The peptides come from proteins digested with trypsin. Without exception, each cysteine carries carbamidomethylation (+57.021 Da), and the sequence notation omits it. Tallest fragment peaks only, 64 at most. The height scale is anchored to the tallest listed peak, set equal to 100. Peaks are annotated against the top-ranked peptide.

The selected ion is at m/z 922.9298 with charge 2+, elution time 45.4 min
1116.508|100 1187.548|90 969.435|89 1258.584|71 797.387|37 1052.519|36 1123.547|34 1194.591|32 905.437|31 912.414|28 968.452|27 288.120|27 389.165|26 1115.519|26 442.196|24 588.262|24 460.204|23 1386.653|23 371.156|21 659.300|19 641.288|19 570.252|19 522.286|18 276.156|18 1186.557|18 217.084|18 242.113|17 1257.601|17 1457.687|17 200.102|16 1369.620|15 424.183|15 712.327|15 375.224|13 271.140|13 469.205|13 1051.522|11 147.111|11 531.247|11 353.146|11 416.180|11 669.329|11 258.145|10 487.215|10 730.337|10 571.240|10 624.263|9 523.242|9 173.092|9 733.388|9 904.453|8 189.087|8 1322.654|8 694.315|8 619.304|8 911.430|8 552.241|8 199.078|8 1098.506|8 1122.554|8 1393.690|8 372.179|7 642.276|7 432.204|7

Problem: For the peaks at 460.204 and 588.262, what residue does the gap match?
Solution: The match is glutamine (Q): gap 128.058, residue mass 128.059.

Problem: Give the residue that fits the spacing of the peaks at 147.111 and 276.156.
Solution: The spacing comes out at 129.045. That corresponds to glutamate (E), residue mass 129.043.

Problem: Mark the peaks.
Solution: 147.111: y1+ | 276.156: y2+ | 375.224: y3+ | 669.329: y5+ | 797.387: y7+ | 911.430: y8+ | 968.452: y9+ | 1115.519: y10+ | 1186.557: y11+ | 1257.601: y12+ | 173.092: b2+ | 389.165: b4+ | 460.204: b5+ | 588.262: b6+ | 659.300: b7+ | 730.337: b8+ | 258.145: y2-H2O+ | 733.388: y7-CH4SO+ | 904.453: y9-CH4SO+ | 1051.522: y10-CH4SO+ | 1122.554: y11-CH4SO+ | 242.113: b3-H2O+ | 371.156: b4-H2O+ | 442.196: b5-H2O+ | 570.252: b6-H2O+ | 571.240: b6-NH3+ | 641.288: b7-H2O+ | 642.276: b7-NH3+ | 712.327: b8-H2O+ | 271.140: int(AQA) | 288.120: int(SEA) | 416.180: int(SEAQ)

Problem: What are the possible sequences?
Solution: ATSEAQAAFGNGAM[Oxidation]FVEK (99%)

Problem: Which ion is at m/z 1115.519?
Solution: Ion: y10+. m/z: 1115.519. Corresponds to the last 10 residues (FGNGAMFVEK), charge 1+.

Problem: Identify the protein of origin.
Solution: pyruvate carboxylase (TGME49_284190, S8F846), residues 393 to 410.

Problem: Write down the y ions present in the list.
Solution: y1, y2, y3, y5, y7, y8, y9, y10, y11 and y12.

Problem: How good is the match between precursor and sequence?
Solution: The calculated m/z is 922.9278, so the error is +2.2 ppm.